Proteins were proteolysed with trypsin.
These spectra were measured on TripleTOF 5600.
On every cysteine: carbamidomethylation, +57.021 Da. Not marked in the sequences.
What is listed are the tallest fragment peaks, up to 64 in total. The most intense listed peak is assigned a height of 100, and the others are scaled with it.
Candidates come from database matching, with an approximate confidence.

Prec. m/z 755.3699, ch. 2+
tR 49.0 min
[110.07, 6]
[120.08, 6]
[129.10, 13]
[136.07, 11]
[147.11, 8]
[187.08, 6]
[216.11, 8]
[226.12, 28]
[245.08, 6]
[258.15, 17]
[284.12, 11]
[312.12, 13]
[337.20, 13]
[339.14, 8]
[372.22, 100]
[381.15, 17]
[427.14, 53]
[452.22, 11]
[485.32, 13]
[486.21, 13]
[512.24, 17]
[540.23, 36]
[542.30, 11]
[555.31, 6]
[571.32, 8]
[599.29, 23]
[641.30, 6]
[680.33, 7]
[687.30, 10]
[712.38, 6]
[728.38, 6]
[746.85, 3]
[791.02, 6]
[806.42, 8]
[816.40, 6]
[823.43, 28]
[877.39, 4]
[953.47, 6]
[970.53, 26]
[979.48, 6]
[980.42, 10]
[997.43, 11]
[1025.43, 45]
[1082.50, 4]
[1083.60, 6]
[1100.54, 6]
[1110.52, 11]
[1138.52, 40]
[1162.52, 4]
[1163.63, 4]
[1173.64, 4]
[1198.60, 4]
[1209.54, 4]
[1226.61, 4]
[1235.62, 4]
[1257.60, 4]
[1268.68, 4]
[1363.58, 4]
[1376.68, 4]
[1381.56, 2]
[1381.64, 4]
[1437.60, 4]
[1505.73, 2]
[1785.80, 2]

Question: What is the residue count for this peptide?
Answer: The peptide is 13 residues long.

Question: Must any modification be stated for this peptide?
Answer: Yes, namely cyclisation to pyroglutamate on the N-terminus.

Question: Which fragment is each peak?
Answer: y3 +PQK at 372.22; y7 at 823.43; y8 +F at 970.53; y9 +L at 1083.60; y9++ at 542.30; b3 +[Gln->pyro-Glu]-QAE at 312.12; b4 +D at 427.14; b5 +L at 540.23; b6 +F at 687.30; b9 +SNH at 1025.43; b10 +I at 1138.52; y1-H2O at 129.10; y2-NH3 at 258.15; y7-NH3 at 806.42; y8-NH3 at 953.47; a3 at 284.12; a10 at 1110.52; prec-NH3++ at 746.85; int PQ at 226.12; int ED at 245.08; int SNHI at 452.22; int FSNH at 486.21; H immonium at 110.07

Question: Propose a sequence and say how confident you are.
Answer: [Gln->pyro-Glu]-QAEDLFSNHIPQK
ID confidence: confident, 99%

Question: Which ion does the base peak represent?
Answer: m/z: 372.22 | Ion: y3 | Description: the last 3 residues (PQK), charge 1+

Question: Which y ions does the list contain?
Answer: y3, y7, y8 and y9.